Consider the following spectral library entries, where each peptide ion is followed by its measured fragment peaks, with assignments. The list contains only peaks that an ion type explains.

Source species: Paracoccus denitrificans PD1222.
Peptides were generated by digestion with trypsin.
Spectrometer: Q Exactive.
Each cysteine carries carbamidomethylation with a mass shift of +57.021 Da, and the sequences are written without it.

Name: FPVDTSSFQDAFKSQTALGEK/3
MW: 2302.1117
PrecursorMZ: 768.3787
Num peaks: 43
159.077 9 DA-CO internal
169.134 92 PV-CO internal
187.072 21 DA internal
197.129 38 PV internal
215.103 9 VD internal
217.082 7 DT internal
217.134 81 a_2
245.129 77 b_2
258.144 13 y_2-H2O
312.156 37 PVD internal
333.178 56 y_3
344.197 17 b_3
413.206 8 PVDT internal
446.263 23 y_4
459.224 15 b_4
481.270 10 y_9²⁺
517.302 14 y_5
590.323 13 y_11²⁺
618.348 17 y_6
716.329 7 b_7-H2O
719.359 29 y_20³⁺
729.380 8 y_7-NH3
734.343 8 b_7
746.406 20 y_7
785.398 10 y_14²⁺
828.917 17 y_15²⁺
833.437 71 y_8
863.416 7 y_16-H2O²⁺
872.438 23 y_16²⁺
922.955 37 y_17²⁺
961.534 34 y_9
971.464 12 y_18-H2O²⁺
980.470 100 y_18²⁺
1021.502 9 y_19-NH3²⁺
1030.007 60 y_19²⁺
1078.525 10 y_20²⁺
1108.598 25 y_10
1124.497 10 b_10
1179.644 19 y_11
1294.668 24 y_12
1405.706 7 y_13-NH3
1422.723 12 y_13
1569.773 8 y_14
Posterior probability: 0.99

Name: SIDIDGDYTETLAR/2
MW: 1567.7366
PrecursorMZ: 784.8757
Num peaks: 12
136.076 8 imm. Y
173.129 100 a_2
175.119 11 y_1
201.124 86 b_2
229.118 8 ID internal
246.156 8 y_2
316.151 69 b_3
690.374 9 y_6
853.441 24 y_7
1025.484 46 y_9
1140.516 73 y_10
1368.627 31 y_12
Posterior probability: 0.99

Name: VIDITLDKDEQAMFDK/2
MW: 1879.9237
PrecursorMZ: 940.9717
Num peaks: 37
130.087 15 y_1-NH3
147.113 25 y_1
185.165 58 a_2
201.123 16 ID-CO internal
213.160 34 b_2
215.139 7 IT internal
229.119 12 ID internal
244.131 4 y_2-H2O
262.140 35 y_2
312.156 13 DIT-H2O internal
328.187 100 b_3
330.166 20 DIT internal
409.209 42 y_3
413.278 16 a_4
441.272 11 b_4
443.252 9 IDIT internal
524.310 19 b_5-H2O
540.247 23 y_4
542.320 11 b_5
611.287 18 y_5
637.388 6 b_6-H2O
720.839 12 y_12²⁺
739.347 8 y_6
770.429 4 b_7
777.380 14 y_13²⁺
834.898 16 y_14²⁺
868.393 16 y_7
931.958 7 precursor-H2O²⁺
965.408 8 y_8-H2O
983.419 22 y_8
1111.515 23 y_9
1226.536 43 y_10
1270.656 4 b_11
1339.624 31 y_11
1440.666 45 y_12
1553.769 4 y_13
1668.781 21 y_14
Posterior probability: 0.99

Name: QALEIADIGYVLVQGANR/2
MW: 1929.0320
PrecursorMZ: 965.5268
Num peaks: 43
157.134 5 AL-CO internal
172.108 12 a_2
175.120 16 y_1
182.092 10 b_2-H2O
185.129 11 AL internal
200.104 25 b_2
215.140 6 LE-CO internal
243.134 24 LE internal
289.161 4 y_2
295.177 4 b_3-H2O
296.160 22 b_3-NH3
313.187 41 b_3
314.173 15 ALE internal
356.220 4 LEI internal
360.197 3 y_3
417.221 19 y_4
424.219 24 b_4-H2O
425.203 33 b_4-NH3
427.258 4 ALEI internal
442.230 36 b_4
510.294 10 y_9²⁺
527.323 5 a_5
537.307 10 b_5-H2O
538.292 14 b_5-NH3
545.280 23 y_5
555.314 5 b_5
644.349 23 y_6
723.368 10 b_7-H2O
724.359 5 b_7-NH3
741.377 14 b_7
757.429 30 y_7
856.506 25 y_8
956.514 11 precursor-H2O²⁺
1019.555 18 y_9
1076.587 100 y_10
1155.588 12 b_11-H2O
1189.663 35 y_11
1304.695 49 y_12
1358.697 4 y_13-NH3
1375.734 74 y_13
1488.830 34 y_14
1617.870 22 y_15
1730.949 4 y_16
Posterior probability: 0.99

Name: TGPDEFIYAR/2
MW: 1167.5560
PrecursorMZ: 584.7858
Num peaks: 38
84.045 15 imm. E-H2O
86.097 57 imm. L/I
102.056 3 imm. E
112.087 4 imm. R-NH3
120.081 8 imm. F
127.087 30 GP-CO internal
131.082 28 a_2
136.076 15 imm. Y
155.082 20 GP internal
158.092 7 y_1-NH3
159.077 27 b_2
175.119 48 y_1
185.092 25 PD-CO internal
213.087 81 PD internal
229.131 4 y_2-NH3
238.118 3 b_3-H2O
246.156 24 y_2
256.130 3 b_3
270.109 28 GPD internal
342.129 38 PDE internal
353.146 10 b_4-H2O
371.157 9 b_4
392.146 3 DEF internal
392.193 9 y_3-NH3
399.150 8 GPDE internal
409.220 69 y_3
482.187 9 b_5-H2O
489.200 16 PDEF internal
496.745 8 y_8-H2O²⁺
505.751 54 y_8²⁺
522.304 66 y_4
669.372 100 y_5
780.405 9 y_6-H2O
798.415 78 y_6
895.434 6 y_7-H2O
913.441 94 y_7
1010.494 24 y_8
1067.514 10 y_9
Posterior probability: 0.99